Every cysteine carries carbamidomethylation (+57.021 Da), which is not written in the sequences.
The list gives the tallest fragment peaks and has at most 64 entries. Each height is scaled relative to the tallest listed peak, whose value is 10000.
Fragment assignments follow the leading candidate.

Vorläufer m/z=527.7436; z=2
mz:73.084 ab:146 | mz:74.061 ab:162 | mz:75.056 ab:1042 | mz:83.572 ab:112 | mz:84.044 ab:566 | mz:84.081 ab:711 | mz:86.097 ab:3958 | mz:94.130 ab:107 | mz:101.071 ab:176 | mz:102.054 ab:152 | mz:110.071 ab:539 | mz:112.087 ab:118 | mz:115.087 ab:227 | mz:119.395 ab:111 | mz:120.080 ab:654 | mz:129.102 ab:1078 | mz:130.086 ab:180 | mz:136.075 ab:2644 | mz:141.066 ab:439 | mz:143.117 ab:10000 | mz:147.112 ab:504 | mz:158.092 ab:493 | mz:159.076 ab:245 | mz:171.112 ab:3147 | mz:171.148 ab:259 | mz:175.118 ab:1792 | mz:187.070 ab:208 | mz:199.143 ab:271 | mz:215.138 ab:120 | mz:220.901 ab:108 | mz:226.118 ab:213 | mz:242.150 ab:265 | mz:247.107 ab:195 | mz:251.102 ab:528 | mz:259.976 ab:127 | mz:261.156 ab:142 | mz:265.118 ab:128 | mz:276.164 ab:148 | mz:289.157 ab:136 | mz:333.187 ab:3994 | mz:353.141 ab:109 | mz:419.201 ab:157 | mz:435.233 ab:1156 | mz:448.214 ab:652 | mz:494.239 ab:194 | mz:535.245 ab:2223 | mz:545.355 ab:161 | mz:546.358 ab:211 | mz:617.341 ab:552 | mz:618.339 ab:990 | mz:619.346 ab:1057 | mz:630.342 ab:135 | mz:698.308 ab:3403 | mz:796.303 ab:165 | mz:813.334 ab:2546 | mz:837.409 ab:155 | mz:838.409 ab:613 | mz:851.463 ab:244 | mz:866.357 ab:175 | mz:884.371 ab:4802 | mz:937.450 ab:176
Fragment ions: 74.061: immonium T, 86.097: immonium L/I, 112.087: immonium R-NH3, 136.075: immonium Y, 141.066: int GT-H2O, 143.117: a2, 158.092: y1-NH3, 159.076: int GT, 171.112: b2, 175.118: y1, 187.070: int AD, 242.150: b3, 251.102: int YS, 276.164: y2, 333.187: y3, 448.214: y4, 535.245: y5, 698.308: y6, 796.303: y7-NH3, 813.334: y7, 866.357: y8-H2O, 884.371: y8
ID: GIADYSDGTR (99%)
Formula: C43H67N13O18
Calculated monoisotopic mass: 1053.4727 Da
Precursor mass error: -0.1 ppm
Share of listed intensity explained: 75%
Cleavages seen: 8 of 9
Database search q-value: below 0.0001
Precursor neutral mass: 1053.473 Da

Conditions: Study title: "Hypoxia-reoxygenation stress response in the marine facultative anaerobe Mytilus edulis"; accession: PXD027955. The sample was sourced from Mytilus edulis. Recorded for this sample: material: digestive gland mitochondria; extract: phosphoprotein enrichment; treatment: hypoxia-reoxygenation (10 min anoxia, 15 min reoxygenation). The protease here was trypsin. Instrument for these spectra: Q Exactive.